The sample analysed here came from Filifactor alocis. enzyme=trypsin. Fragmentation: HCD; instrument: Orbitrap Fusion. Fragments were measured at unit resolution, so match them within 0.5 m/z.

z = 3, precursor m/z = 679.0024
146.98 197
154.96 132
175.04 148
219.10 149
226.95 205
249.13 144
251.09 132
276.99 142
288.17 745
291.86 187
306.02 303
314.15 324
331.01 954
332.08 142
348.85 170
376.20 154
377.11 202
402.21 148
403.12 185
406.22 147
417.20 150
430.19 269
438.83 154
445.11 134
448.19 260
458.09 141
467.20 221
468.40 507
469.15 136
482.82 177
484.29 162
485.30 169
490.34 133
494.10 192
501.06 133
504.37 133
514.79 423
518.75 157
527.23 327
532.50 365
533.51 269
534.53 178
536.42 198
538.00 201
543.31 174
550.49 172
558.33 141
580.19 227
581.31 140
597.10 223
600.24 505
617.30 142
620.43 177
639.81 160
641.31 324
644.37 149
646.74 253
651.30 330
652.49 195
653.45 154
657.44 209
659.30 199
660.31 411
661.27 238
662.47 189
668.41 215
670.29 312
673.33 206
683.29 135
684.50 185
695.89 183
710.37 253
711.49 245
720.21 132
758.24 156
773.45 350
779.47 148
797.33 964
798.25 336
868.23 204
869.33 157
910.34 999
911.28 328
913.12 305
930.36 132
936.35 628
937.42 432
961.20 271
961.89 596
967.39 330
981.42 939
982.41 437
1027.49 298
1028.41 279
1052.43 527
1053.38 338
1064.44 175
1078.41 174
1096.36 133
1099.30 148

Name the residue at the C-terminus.
R (arginine).

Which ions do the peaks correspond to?
175.04 y(1), 288.17 y(2), 417.20 y(3), 660.31 y(5), 773.45 y(6), 936.35 y(7), 504.37 y(8)²⁺, 1064.44 y(9), 913.12 y(15)²⁺, 961.89 y(16)²⁺, 641.31 y(16)³⁺, 514.79 b(9)²⁺, 550.49 b(10)²⁺, 532.50 y(4) or y(9)²⁺, 937.42 y(7) isotope

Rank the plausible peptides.
1) LPERAQEM(ox)GAYLQDELR - confident, 98%

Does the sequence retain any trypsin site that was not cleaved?
1 missed: after R4.

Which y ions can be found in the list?
y1, y2, y3, y5, y6, y7, y8, y9, y15 and y16.

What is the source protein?
Acetylornithine aminotransferase (argD, D6GTY0), residues 309 to 325.

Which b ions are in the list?
b9 and b10.